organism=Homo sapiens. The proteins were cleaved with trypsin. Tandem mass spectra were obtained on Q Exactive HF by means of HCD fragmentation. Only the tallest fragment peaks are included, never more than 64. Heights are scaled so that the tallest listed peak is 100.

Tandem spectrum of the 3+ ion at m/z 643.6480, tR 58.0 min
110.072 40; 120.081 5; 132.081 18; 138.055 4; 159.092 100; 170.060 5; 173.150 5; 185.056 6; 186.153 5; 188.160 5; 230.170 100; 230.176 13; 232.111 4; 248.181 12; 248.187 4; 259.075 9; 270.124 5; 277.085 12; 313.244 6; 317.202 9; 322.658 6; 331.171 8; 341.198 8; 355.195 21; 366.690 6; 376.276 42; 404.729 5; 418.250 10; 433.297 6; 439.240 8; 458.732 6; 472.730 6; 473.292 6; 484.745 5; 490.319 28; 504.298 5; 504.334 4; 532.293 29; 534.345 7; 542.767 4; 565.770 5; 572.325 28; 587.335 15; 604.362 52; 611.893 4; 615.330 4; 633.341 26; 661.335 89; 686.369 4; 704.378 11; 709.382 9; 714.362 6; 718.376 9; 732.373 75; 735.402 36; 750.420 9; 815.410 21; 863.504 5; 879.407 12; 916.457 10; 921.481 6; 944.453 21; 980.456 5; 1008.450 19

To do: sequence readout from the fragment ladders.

For precursor m/z 643.6480 and charge 3+: neutral mass 1927.922 Da.

We read the y series from the C-terminus, starting from water plus a proton (19.018):
y1 376.276: +357.258 = K(+229.16)
y2 490.319: +114.043 = N
y3 604.362: +114.043 = N
y4 735.402: +131.040 = M
y5 921.481: +186.079 = W
MH+ minus the last y ion: 1007.45 = a stretch that the mass alone does not identify

b-ion series, N-terminus onward, starting at 1.007 (a proton):
b1 317.202: +316.195 = S with the terminal +229.16
b2 418.250: +101.048 = T
b3 532.293: +114.043 = N
b4 661.335: +129.042 = E
b5 732.373: +71.038 = A
b6 879.407: +147.034 = M(+15.99)
b7 1008.450: +129.043 = E

So the match is (+229.16)-STNEAM(+15.99)EWMNNK(+229.16), and its mass works out to 1927.917 Da.

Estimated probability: 99%
Peak identities:
159.092: W immonium
230.170: cleaved tag
259.075: int. M(+15.99)E-H2O
277.085: int. M(+15.99)E
317.202: b1
376.276: y1
418.250: b2
473.292: y2-NH3
490.319: y2
504.298: a3
532.293: b3
587.335: y3-NH3
604.362: y3
633.341: a4
661.335: b4
704.378: a5
714.362: b5-H2O
718.376: y4-NH3
732.373: b5
735.402: y4
815.410: b6-CH4SO
879.407: b6
921.481: y5
944.453: b7-CH4SO
980.456: a7
1008.450: b7